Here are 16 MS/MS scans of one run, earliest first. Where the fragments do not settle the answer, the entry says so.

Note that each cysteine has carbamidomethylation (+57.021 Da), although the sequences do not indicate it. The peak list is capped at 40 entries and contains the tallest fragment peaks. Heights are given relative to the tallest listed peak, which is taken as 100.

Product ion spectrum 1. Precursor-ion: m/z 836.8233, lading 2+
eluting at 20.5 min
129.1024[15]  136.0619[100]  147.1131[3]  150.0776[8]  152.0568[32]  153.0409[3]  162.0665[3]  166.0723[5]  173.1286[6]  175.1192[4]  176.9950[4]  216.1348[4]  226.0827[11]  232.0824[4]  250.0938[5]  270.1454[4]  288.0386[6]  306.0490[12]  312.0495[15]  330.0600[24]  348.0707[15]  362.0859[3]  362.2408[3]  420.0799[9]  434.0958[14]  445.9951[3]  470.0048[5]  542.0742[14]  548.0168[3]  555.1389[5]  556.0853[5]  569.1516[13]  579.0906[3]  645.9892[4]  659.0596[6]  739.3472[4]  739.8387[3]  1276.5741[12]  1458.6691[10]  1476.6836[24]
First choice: KSLS[Phospho]DSESDDS[Phospho]KSK
Posterior probability: 0.10
Other candidates: KSLSDSES[Phospho]DDS[Phospho]KSK, 0.10; KSLSDS[Phospho]ESDDS[Phospho]KSK, 0.05; KSLS[Phospho]DSES[Phospho]DDSKSK, 0.05; other, 0.70
Localization is not certain.
Annotated peaks under the best match: 129.1024 is y1-H2O+ | 147.1131 is y1+ | 216.1348 is b2+ | 362.2408 is y3+

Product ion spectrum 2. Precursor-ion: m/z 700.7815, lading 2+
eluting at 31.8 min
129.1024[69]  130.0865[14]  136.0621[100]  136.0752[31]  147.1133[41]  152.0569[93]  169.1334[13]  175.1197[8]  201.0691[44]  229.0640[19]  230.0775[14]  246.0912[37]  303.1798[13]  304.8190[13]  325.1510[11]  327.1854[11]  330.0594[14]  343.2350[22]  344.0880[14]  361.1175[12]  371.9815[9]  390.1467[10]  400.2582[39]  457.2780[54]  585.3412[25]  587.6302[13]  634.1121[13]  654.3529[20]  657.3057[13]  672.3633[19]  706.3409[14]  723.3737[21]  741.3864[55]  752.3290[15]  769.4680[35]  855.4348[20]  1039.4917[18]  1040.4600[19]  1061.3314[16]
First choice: MNDSNSS[Phospho]GAGGPVK
Posterior probability: 0.80
Other candidates: MNDSNS[Phospho]SGAGGPVK, 0.15
Localization is not certain.
Organism: Mus musculus
Annotated peaks under the best match: 129.1024 is y1-H2O+ | 130.0865 is y1-NH3+ | 147.1133 is y1+ | 229.0640 is b2-NH3+ | 246.0912 is b2+ | 343.2350 is y3+ | 344.0880 is b3-NH3+ | 361.1175 is b3+ | 400.2582 is y4+ | 457.2780 is y5+ | 585.3412 is y7+ | 654.3529 is y8-H3PO4+ | 741.3864 is y9-H3PO4+ | 752.3290 is y8+ | 855.4348 is y10-H3PO4+ | 1040.4600 is y11+

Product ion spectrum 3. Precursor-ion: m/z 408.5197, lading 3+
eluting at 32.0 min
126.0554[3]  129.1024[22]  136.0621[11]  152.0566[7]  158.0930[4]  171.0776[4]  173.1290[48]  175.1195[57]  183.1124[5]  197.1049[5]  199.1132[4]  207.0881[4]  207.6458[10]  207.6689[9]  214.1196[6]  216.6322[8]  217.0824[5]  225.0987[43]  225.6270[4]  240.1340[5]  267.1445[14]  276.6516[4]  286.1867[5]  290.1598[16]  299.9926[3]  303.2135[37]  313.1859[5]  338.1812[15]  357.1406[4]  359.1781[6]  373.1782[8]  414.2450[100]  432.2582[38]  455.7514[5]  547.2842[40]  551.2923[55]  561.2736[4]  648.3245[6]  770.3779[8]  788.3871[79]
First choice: HSLAS[Phospho]TDEKR
Posterior probability: 0.98
Other candidates: -
Theoretical neutral mass: 1222.5343 Da | Bonds covered: 7 of 9 | Organism: Mus musculus | Stretches of unproven order: H1-S2, A4-S5
Annotated peaks: 158.0930 is y1-NH3+ | 175.1195 is y1+ | 197.1049 is a2+ | 207.0881 is b2-H2O+ | 216.6322 is y3++ | 217.0824 is int(TD) | 225.0987 is b2+ | 286.1867 is y2-NH3+ | 303.2135 is y2+ | 338.1812 is b3+ | 359.1781 is y6-H3PO4++ | 414.2450 is y3-H2O+ | 432.2582 is y3+ | 547.2842 is y4+ | 648.3245 is y5+ | 788.3871 is y7-H3PO4+

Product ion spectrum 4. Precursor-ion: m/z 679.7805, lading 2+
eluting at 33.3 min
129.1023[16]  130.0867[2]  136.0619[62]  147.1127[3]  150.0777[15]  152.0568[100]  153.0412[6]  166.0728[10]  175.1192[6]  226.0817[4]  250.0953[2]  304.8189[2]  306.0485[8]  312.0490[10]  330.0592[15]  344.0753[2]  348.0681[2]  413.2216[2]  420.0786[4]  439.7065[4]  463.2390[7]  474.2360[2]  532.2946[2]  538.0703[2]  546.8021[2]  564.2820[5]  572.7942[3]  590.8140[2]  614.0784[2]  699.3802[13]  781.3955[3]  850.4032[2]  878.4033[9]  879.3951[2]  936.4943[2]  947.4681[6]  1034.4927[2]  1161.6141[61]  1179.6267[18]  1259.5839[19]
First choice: KS[Phospho]PSADS[Phospho]IHTR
Posterior probability: 0.55
Other candidates: KS[Phospho]PS[Phospho]ADSIHTR, 0.20; KSPS[Phospho]ADS[Phospho]IHTR, 0.05; other, 0.20
Localization is not certain.
Organism: Mus musculus
Annotated peaks under the best match: 175.1192 is y1+ | 413.2216 is y3+ | 781.3955 is y7-H3PO4+

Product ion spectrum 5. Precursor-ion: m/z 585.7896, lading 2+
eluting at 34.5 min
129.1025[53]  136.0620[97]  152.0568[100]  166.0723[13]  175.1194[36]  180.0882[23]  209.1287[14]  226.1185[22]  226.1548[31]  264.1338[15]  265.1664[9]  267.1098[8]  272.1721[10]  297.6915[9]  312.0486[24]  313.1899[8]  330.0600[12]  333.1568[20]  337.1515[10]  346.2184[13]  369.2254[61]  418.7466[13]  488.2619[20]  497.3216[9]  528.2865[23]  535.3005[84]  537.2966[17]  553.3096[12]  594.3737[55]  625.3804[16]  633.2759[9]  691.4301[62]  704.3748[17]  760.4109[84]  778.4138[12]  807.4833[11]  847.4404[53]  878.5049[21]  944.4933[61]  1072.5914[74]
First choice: KPSPQPS[Phospho]PPR
Posterior probability: 0.99
Other candidates: -
Theoretical neutral mass: 1169.5594 Da | Bonds covered: 6 of 9 | Organism: Mus musculus | Stretches of unproven order: K1-P2, P4-Q5, P6-S7
Annotated peaks: 175.1194 is y1+ | 209.1287 is b2-NH3+ | 226.1548 is b2+ | 272.1721 is y2+ | 313.1899 is b3+ | 369.2254 is y3+ | 535.3005 is y5-H3PO4+ | 633.2759 is y5+ | 704.3748 is b7-H3PO4+ | 760.4109 is y7-H3PO4+ | 847.4404 is y8-H3PO4+ | 944.4933 is y9-H3PO4+

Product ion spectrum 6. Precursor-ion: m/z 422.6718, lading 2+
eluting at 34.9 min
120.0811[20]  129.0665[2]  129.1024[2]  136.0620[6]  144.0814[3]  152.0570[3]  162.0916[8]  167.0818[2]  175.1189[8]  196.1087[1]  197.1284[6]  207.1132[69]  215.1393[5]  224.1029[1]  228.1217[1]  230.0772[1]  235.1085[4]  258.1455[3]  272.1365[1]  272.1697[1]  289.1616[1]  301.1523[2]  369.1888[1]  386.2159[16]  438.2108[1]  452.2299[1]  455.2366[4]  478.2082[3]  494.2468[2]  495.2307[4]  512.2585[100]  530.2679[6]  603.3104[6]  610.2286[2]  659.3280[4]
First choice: SFGS[Phospho]PNR
Posterior probability: 0.99
Other candidates: -
Theoretical neutral mass: 843.3276 Da | Bonds covered: 4 of 6 | Organism: Mus musculus | Stretches of unproven order: S1-F2, G3-S4
Annotated peaks: 120.0811 is immonium F | 175.1189 is y1+ | 207.1132 is a2+ | 228.1217 is y4-H3PO4++ | 235.1085 is b2+ | 272.1365 is y2-NH3+ | 289.1616 is y2+ | 369.1888 is y3-NH3+ | 386.2159 is y3+ | 455.2366 is y4-H3PO4+ | 512.2585 is y5-H3PO4+ | 610.2286 is y5+ | 659.3280 is y6-H3PO4+

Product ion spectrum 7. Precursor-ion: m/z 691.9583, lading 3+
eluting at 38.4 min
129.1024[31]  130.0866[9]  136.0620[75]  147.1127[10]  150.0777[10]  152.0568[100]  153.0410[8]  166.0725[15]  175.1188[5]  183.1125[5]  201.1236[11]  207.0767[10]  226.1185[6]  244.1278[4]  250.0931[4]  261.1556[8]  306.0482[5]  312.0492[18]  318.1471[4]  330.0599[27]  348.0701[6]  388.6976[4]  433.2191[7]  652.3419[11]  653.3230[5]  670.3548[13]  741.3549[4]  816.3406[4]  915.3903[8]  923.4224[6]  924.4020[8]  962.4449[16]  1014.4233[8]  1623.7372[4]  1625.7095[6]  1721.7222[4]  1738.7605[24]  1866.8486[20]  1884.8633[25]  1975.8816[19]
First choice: EVIRGDCS[Phospho]DGETREENK
Posterior probability: 0.90
Other candidates: -
Theoretical neutral mass: 2072.8470 Da | Bonds covered: 5 of 16 | Organism: Mus musculus | Stretches of unproven order: E1-D6, C7-D9, G10-E11, T12-E15
Annotated peaks: 129.1024 is y1-H2O+ | 130.0866 is y1-NH3+ | 147.1127 is y1+ | 201.1236 is a2+ | 244.1278 is y2-NH3+ | 261.1556 is y2+ | 388.6976 is y6++ | 652.3419 is b6-H2O+ | 653.3230 is b6-NH3+ | 670.3548 is b6+ | 915.3903 is b16-H3PO4++ | 962.4449 is y8+ | 1014.4233 is b9-H3PO4+

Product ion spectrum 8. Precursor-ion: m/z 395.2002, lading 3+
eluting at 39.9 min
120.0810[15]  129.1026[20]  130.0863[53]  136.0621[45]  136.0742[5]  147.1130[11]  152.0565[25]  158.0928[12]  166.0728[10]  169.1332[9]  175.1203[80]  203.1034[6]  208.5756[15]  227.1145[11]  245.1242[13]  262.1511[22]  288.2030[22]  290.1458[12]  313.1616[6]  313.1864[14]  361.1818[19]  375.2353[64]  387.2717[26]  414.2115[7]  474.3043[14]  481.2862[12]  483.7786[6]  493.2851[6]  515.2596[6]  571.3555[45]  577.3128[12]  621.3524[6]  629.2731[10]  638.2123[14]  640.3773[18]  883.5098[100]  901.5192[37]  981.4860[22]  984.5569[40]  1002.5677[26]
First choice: TTSRS[Phospho]PVLSR
Posterior probability: 0.75
Other candidates: TTS[Phospho]RSPVLSR, 0.20
Localization is not certain.
Annotated peaks under the best match: 158.0928 is y1-NH3+ | 175.1203 is y1+ | 203.1034 is b2+ | 245.1242 is y2-NH3+ | 262.1511 is y2+ | 375.2353 is y3+ | 474.3043 is y4+ | 515.2596 is b5-H3PO4+ | 571.3555 is y5+ | 640.3773 is y6-H3PO4+ | 883.5098 is y8-H3PO4+ | 981.4860 is y8+ | 984.5569 is y9-H3PO4+

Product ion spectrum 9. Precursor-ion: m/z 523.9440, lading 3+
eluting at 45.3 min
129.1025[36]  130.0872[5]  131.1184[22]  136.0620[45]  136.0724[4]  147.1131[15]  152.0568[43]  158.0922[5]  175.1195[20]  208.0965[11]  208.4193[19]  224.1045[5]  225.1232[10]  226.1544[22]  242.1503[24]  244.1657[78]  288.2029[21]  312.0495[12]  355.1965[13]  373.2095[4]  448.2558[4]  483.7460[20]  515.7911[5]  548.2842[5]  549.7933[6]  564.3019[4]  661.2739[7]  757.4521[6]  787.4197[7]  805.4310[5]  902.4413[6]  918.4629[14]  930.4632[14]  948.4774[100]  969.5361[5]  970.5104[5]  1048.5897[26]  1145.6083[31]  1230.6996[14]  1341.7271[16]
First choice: LQLS[Phospho]PGHKQKEPK
Posterior probability: 0.99
Other candidates: -
Theoretical neutral mass: 1568.8076 Da | Bonds covered: 6 of 12 | Organism: Mus musculus | Stretches of unproven order: L1-Q2, L3-S4, P5-H7, K8-K10
Annotated peaks: 129.1025 is y1-H2O+ | 130.0872 is y1-NH3+ | 147.1131 is y1+ | 225.1232 is b2-NH3+ | 226.1544 is y2-H2O+ | 242.1503 is b2+ | 244.1657 is y2+ | 355.1965 is y3-H2O+ | 373.2095 is y3+ | 515.7911 is y9-H2O++ | 757.4521 is y6+ | 1048.5897 is y9+ | 1230.6996 is y11-H3PO4+

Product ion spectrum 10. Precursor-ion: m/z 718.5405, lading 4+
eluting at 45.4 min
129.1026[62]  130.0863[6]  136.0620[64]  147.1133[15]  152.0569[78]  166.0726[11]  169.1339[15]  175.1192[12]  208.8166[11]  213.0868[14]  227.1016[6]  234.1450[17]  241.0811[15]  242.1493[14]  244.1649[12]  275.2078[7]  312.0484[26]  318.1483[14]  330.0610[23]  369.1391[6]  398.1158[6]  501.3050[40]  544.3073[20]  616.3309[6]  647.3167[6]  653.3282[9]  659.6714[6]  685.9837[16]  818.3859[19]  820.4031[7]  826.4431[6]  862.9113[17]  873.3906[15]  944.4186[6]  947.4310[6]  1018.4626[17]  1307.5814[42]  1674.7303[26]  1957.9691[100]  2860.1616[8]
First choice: EEQSGPVDEKGNDS[Phospho]DGEAESDDPEKK
Posterior probability: 0.55
Other candidates: EEQS[Phospho]GPVDEKGNDSDGEAESDDPEKK, 0.35
Localization is not certain.
Organism: Mus musculus
Annotated peaks under the best match: 129.1026 is y1-H2O+ | 130.0863 is y1-NH3+ | 147.1133 is y1+ | 241.0811 is b2-H2O+ | 242.1493 is y4-H2O++ | 275.2078 is y2+ | 369.1391 is b3-H2O+ | 501.3050 is y4+ | 616.3309 is y5+ | 818.3859 is y7+ | 947.4310 is y8+ | 1018.4626 is y9+

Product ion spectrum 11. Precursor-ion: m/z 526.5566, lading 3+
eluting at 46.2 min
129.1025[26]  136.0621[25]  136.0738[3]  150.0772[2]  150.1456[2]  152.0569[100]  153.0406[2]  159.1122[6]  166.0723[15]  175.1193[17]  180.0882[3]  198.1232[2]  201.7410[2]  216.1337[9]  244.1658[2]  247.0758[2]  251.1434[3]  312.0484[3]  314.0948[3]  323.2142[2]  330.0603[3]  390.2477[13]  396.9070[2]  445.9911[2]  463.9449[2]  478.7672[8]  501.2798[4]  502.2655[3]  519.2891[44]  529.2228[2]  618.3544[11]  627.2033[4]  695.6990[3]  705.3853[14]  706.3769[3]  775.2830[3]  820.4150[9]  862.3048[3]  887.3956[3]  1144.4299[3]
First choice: SKS[Phospho]EDMDSVESKR
Posterior probability: 0.85
Other candidates: S[Phospho]KSEDMDSVESKR, 0.10
Localization is not certain.
Theoretical neutral mass: 1576.6440 Da | Bonds covered: 8 of 12 | Organism: Mus musculus | Stretches of unproven order: S1-K2, S3-D5, S11-K12
Annotated peaks under the best match: 175.1193 is y1+ | 198.1232 is b2-H2O+ | 216.1337 is b2+ | 251.1434 is y4-H2O++ | 390.2477 is y3+ | 501.2798 is y4-H2O+ | 502.2655 is y4-NH3+ | 519.2891 is y4+ | 529.2228 is b5-H3PO4+ | 618.3544 is y5+ | 627.2033 is b5+ | 705.3853 is y6+ | 775.2830 is b7-H3PO4+ | 820.4150 is y7+

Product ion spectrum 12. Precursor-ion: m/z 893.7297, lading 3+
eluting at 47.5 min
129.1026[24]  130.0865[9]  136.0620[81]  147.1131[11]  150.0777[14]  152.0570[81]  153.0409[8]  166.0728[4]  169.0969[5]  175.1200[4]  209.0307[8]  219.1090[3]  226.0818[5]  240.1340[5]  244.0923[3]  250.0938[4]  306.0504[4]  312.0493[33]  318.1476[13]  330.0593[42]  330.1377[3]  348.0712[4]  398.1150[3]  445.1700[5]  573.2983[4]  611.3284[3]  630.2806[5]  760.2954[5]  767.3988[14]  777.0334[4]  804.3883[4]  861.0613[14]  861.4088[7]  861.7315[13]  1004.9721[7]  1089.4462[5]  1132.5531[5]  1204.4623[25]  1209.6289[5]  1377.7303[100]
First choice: SGGQDKGSQEDDPAASQRPPSNS[Phospho]GVK
Posterior probability: 0.45
Other candidates: SGGQDKGSQEDDPAASQRPPS[Phospho]NSGVK, 0.40
Localization is not certain.
Organism: Mus musculus
Annotated peaks under the best match: 129.1026 is y1-H2O+ | 130.0865 is y1-NH3+ | 147.1131 is y1+ | 240.1340 is int(PAA) | 330.1377 is b4+ | 445.1700 is b5+ | 573.2983 is y6-H3PO4+ | 611.3284 is int(PAASQR) | 630.2806 is b7+ | 767.3988 is y8-H3PO4+ | 804.3883 is y16-H3PO4++ | 861.0613 is precursor-H3PO4+++ | 1004.9721 is y20-H3PO4++ | 1089.4462 is b11+ | 1204.4623 is b12+ | 1209.6289 is y12-H3PO4+ | 1377.7303 is y14-H3PO4+

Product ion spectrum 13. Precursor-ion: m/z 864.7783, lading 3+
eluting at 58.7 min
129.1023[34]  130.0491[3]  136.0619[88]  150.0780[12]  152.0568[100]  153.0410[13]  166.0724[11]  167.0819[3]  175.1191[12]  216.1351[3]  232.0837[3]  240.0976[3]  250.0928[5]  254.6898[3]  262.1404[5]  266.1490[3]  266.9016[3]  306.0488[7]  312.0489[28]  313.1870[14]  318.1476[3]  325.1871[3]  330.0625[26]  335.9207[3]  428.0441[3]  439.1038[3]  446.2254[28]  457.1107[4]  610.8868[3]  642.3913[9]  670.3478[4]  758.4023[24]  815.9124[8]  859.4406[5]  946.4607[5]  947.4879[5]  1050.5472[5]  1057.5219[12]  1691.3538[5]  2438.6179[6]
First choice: KKEQKPFTPAS[Phospho]PVQSTPSKPSDK
Posterior probability: 0.80
Other candidates: other, 0.20
Annotated peaks: 129.1023 is b2++ | 262.1404 is y2+ | 313.1870 is b5-NH3++ | 325.1871 is int(PVQ) | 446.2254 is y4+ | 642.3913 is b5+ | 670.3478 is y13-H3PO4++ | 758.4023 is y7+ | 859.4406 is y8+ | 1057.5219 is y10-NH3+

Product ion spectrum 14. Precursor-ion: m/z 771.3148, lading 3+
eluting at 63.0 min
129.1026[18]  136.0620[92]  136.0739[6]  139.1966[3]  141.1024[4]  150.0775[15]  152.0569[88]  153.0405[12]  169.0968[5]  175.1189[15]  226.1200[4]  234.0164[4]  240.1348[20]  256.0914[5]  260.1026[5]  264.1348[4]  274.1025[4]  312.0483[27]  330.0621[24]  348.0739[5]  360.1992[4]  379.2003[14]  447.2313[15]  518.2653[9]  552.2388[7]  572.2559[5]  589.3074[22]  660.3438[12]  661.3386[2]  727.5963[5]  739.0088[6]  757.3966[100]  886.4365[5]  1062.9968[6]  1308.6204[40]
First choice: AS[Phospho]VASDPES[Phospho]PPGGNEPAAASGQR
Posterior probability: 0.40
Other candidates: ASVAS[Phospho]DPES[Phospho]PPGGNEPAAASGQR, 0.35; AS[Phospho]VAS[Phospho]DPESPPGGNEPAAASGQR, 0.10
Localization is not certain.
Organism: Mus musculus
Annotated peaks under the best match: 141.1024 is int(PA-CO) | 169.0968 is int(PA) | 175.1189 is y1+ | 240.1348 is b3-H3PO4+ | 256.0914 is int(ASD-H2O) | 274.1025 is int(ASD) | 360.1992 is y3+ | 379.2003 is y8++ | 447.2313 is y4+ | 518.2653 is y5+ | 552.2388 is int(PPGGNE) | 589.3074 is y6+ | 660.3438 is y7+ | 757.3966 is y8+ | 886.4365 is y9+ | 1308.6204 is y14+

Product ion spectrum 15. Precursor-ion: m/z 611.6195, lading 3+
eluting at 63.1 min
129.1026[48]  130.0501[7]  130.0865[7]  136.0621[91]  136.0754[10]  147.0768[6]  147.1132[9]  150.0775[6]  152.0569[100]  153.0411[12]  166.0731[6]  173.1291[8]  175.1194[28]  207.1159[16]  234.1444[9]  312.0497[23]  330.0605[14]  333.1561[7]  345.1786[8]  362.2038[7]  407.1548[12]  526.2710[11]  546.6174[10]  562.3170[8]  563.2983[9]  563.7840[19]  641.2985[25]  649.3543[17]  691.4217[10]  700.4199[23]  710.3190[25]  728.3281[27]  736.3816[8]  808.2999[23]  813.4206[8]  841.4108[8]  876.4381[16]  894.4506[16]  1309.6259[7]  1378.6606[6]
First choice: RAQS[Phospho]TDSLGTSSSLQSK
Posterior probability: 0.55
Other candidates: RAQST[Phospho]DSLGTSSSLQSK, 0.40
Localization is not certain.
Organism: Mus musculus
Annotated peaks under the best match: 129.1026 is y1-H2O+ | 130.0865 is y1-NH3+ | 147.1132 is y1+ | 234.1444 is y2+ | 345.1786 is y3-NH3+ | 362.2038 is y3+ | 526.2710 is b5-H3PO4+ | 562.3170 is y5+ | 641.2985 is b6-H3PO4+ | 649.3543 is y6+ | 728.3281 is b7-H3PO4+ | 736.3816 is y7+ | 808.2999 is b7-H2O+ | 841.4108 is b8-H3PO4+ | 876.4381 is y9-H2O+ | 894.4506 is y9+

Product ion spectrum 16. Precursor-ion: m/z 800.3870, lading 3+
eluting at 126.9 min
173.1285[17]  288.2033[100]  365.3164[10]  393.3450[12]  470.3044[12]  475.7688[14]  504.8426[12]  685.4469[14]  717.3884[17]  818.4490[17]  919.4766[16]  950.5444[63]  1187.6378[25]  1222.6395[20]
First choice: TVIRLPSGS[Phospho]GPAS[Phospho]PTTGSAVDIR
Posterior probability: 0.40
Other candidates: TVIRLPS[Phospho]GSGPAS[Phospho]PTTGSAVDIR, 0.40; T[Phospho]VIRLPSGSGPAS[Phospho]PTTGSAVDIR, 0.05; other, 0.15
Localization is not certain.
Organism: Mus musculus
Annotated peaks under the best match: 173.1285 is a2+ | 288.2033 is y2+ | 470.3044 is b4+ | 475.7688 is b10-H3PO4++ | 717.3884 is y7+ | 818.4490 is y8+ | 919.4766 is y9+ | 950.5444 is b10-H3PO4+

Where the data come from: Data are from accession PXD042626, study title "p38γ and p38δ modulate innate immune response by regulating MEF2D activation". Origin (species): Mus musculus. The study asks which substrates the alternative p38 kinases p38γ and p38δ phosphorylate in LPS-stimulated macrophages, using mice expressing kinase-inactive p38γ and lacking p38δ (KIKO), double knockout mice and wild type. Peritoneal macrophages, unstimulated or LPS-stimulated, were compared by phosphoproteomics in triplicate. enzyme=trypsin. Mass spectrometer: Q Exactive HF.